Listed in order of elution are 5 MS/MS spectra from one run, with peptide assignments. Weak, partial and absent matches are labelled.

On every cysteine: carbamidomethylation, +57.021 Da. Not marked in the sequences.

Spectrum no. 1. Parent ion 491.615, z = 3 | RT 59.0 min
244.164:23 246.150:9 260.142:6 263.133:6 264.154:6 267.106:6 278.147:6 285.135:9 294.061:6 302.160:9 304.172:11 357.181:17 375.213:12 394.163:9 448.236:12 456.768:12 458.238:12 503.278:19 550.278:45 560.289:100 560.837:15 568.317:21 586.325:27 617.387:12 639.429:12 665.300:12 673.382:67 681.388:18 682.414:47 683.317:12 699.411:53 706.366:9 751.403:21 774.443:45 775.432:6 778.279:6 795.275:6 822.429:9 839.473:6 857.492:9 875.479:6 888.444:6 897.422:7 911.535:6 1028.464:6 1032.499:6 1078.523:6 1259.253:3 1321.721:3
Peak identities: 699.411 = b6; 774.443 = y8; 586.325 = b5; 244.164 = y2; 568.317 = b5-H2O; 681.388 = b6-H2O; 357.181 = internal-QDI; 857.492 = b8; 839.473 = b8-H2O
Peptide candidates:
1. KQDITITGASTLPK (0.90)
Chemical formula: C64H113N17O22
Intensity explained: 27%
Bonds covered: 4 of 13
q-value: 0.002

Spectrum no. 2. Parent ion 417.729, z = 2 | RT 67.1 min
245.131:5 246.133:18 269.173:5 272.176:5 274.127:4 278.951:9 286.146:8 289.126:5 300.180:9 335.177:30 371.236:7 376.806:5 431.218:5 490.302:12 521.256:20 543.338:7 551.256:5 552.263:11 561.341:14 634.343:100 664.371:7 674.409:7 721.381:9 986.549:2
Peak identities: none made
Peptide candidates: no reliable match

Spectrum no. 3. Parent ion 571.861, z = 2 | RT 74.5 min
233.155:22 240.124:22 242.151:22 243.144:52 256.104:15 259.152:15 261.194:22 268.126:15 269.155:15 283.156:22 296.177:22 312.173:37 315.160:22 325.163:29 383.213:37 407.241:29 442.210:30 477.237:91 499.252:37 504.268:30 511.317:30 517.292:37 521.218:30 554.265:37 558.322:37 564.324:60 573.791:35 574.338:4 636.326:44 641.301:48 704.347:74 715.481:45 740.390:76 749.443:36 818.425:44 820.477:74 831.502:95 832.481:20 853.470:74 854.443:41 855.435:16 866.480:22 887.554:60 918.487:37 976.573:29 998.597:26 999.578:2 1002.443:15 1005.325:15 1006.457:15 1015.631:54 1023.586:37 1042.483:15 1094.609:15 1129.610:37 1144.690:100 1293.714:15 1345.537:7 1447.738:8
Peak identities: none made
Peptide candidates: no confident match

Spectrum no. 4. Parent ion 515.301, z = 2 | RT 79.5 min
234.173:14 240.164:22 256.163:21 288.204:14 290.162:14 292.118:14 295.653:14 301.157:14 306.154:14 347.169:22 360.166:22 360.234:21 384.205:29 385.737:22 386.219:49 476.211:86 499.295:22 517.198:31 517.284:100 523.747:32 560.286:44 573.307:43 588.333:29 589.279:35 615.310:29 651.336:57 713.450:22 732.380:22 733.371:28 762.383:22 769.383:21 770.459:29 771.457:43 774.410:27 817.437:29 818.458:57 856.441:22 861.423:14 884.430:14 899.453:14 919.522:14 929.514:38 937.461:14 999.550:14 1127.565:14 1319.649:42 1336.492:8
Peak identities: none made
Peptide candidates: not identified

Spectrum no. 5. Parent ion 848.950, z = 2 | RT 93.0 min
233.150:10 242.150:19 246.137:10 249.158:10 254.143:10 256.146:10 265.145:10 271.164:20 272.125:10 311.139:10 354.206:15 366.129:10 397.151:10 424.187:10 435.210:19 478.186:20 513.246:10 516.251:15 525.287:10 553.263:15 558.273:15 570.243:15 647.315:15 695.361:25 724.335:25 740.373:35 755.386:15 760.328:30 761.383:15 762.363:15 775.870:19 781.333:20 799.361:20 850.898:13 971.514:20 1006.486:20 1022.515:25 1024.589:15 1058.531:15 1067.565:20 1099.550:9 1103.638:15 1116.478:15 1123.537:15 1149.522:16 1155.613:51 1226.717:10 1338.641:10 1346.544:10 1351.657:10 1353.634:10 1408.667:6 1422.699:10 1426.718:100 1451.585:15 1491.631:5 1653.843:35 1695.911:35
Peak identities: 971.514 = y8; 242.150 = b2; 1099.550 = y9
Peptide candidates:
1. IQIWGQQLNACPIR (0.55)
2. something else (0.45)

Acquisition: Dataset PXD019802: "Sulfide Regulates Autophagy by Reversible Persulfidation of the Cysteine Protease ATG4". The origin of the sample is Arabidopsis thaliana. The study asks whether hydrogen sulfide controls autophagy in Arabidopsis through persulfidation of the cysteine protease ATG4. For proteomics, leaves of soil-grown wild-type plants sprayed with water or abscisic acid (ABA) for 0, 3 and 6 h were enriched for persulfidated proteins. Three biological replicates were analysed by DDA and SWATH-MS. Experimental condition: genotype: wild type; material: leaf; treatment: abscisic acid; time: 3 h; medium: soil; extract: persulfidated proteins (tag-switch, streptavidin enrichment). Cleavage enzyme: trypsin. The data come from TripleTOF 5600.